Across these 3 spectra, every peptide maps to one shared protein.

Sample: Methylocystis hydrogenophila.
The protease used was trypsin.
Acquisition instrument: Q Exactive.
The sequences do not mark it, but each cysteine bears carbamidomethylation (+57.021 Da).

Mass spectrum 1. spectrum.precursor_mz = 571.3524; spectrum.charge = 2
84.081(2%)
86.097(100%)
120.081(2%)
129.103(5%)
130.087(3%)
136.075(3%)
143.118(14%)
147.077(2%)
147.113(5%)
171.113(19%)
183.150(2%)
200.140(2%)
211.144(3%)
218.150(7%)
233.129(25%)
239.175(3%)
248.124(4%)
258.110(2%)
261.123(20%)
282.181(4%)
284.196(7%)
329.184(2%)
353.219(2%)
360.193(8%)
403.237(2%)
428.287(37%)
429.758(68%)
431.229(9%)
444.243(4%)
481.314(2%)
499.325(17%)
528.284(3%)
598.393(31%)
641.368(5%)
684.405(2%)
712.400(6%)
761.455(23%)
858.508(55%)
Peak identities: 84.081 = K-NH3 immonium, 86.097 = L/I immonium, 129.103 = y1-H2O+, 130.087 = y1-NH3+, 136.075 = Y immonium, 143.118 = a2+, 147.113 = y1+, 171.113 = b2+, 183.150 = int(IP-CO), 200.140 = y2-H2O+, 211.144 = int(IP), 218.150 = y2+, 233.129 = int(PY-CO), 261.123 = int(PY), 282.181 = int(APL), 284.196 = b3+, 353.219 = int(APLA), 360.193 = int(PYV), 428.287 = y4+, 429.758 = y8++, 431.229 = int(PYVA), 499.325 = y5+, 528.284 = int(PYVAP), 598.393 = y6+, 641.368 = int(PYVAPL), 761.455 = y7+, 858.508 = y8+
ID: GLIPYVAPLAK (99%)

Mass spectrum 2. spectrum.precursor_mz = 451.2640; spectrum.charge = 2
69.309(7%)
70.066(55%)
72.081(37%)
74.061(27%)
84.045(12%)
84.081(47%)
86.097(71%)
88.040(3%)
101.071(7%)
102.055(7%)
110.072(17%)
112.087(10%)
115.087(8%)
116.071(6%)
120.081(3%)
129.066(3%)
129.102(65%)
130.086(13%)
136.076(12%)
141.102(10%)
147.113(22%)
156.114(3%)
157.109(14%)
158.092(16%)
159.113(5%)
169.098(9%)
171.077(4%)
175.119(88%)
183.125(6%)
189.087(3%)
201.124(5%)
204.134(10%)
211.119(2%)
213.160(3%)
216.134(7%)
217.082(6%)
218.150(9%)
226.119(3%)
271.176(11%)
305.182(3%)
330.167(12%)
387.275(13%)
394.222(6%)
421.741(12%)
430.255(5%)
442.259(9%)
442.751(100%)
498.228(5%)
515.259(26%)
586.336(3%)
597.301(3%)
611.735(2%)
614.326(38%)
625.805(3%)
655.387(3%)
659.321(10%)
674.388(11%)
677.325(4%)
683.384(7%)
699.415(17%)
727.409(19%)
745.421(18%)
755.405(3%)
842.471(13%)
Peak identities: 72.081 = V immonium, 84.045 = E-H2O immonium, 86.097 = L/I immonium, 102.055 = E immonium, 112.087 = R-NH3 immonium, 157.109 = y1-H2O+, 158.092 = y1-NH3+, 175.119 = y1+, 211.119 = b2-NH3+, 213.160 = int(VI), 271.176 = y2-NH3+, 387.275 = y3+, 442.259 = prec-H2O++, 442.751 = prec-NH3++, 498.228 = b5-NH3+, 515.259 = b5+, 597.301 = b6-NH3+, 614.326 = b6+, 674.388 = y6+, 699.415 = a7+, 727.409 = b7+, 745.421 = y7+
ID: RASAEVIR (95%)

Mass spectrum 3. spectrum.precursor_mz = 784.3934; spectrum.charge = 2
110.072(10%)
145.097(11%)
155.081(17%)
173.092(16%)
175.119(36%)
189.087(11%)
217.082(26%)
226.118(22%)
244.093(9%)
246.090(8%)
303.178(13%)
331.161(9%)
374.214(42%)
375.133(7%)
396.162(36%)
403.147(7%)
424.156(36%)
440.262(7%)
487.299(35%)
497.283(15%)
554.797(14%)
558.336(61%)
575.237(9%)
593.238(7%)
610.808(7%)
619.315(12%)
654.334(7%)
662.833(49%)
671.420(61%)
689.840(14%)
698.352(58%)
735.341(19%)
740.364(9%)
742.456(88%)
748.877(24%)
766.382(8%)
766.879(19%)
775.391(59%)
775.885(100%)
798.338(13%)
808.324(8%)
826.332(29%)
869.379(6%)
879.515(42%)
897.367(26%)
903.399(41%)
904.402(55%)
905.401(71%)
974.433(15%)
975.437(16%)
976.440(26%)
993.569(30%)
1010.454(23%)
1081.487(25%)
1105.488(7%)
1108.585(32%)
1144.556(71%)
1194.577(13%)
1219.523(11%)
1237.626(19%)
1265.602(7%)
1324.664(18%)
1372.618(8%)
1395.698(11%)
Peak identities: 110.072 = H immonium, 145.097 = a2+, 155.081 = b2-H2O+, 173.092 = b2+, 175.119 = y1+, 189.087 = int(SE-CO), 217.082 = int(SE), 226.118 = b3-H2O+, 303.178 = y2+, 331.161 = b4+, 374.214 = y3+, 403.147 = int(ASED), 440.262 = y8++, 487.299 = y4+, 497.283 = y9++, 554.797 = y10++, 558.336 = y5+, 575.237 = b6+, 610.808 = y11-NH3++, 619.315 = y11++, 662.833 = y12++, 671.420 = y6+, 689.840 = y13-NH3++, 698.352 = y13++, 740.364 = y14-NH3++, 742.456 = y7+, 748.877 = y14++, 775.391 = prec-H2O++, 775.885 = prec-NH3++, 798.338 = a8+, 808.324 = b8-H2O+, 826.332 = b8+, 869.379 = a9+, 879.515 = y8+, 897.367 = b9+, 1010.454 = b10+, 1081.487 = b11+, 1108.585 = y10+, 1194.577 = b12+, 1237.626 = y11+, 1265.602 = b13+, 1324.664 = y12+, 1395.698 = y13+
ID: ATASEDNHALALAQR (99%)

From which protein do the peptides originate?
Transcription elongation factor GreA (greA, A0ABX6EJR4, Methylocystis rosea).

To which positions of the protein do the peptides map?
ATASEDNHALALAQR (52-66), RASAEVIR (75-82), GLIPYVAPLAK (121-131).

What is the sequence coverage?
covered=34; length=155 residues; coverage=22%